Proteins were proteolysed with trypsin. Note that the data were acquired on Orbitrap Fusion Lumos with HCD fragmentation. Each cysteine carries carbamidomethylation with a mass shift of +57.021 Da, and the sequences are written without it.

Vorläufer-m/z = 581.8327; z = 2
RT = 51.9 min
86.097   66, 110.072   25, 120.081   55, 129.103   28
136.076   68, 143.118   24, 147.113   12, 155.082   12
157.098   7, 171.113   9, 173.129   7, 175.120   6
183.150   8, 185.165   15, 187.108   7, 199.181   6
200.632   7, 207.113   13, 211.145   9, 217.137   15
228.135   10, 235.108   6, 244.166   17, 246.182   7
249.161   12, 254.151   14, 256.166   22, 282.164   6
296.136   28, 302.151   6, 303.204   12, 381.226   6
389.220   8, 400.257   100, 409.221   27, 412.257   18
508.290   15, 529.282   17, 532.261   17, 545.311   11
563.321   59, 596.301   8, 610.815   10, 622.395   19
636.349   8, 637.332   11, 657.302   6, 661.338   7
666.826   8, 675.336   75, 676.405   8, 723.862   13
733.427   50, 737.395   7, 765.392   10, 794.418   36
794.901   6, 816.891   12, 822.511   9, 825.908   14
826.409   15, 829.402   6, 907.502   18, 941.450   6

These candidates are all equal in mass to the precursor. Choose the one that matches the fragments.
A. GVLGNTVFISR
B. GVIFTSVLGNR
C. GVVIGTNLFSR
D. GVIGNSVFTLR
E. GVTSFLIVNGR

Candidate C.

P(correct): 99%
Matched peaks:
86.097  Imm-L/I
120.081  Imm-F
129.103  a2
157.098  b2
175.120  y1
256.166  b3
409.221  y3
636.349  y5
737.395  y6
794.418  y7
907.502  y8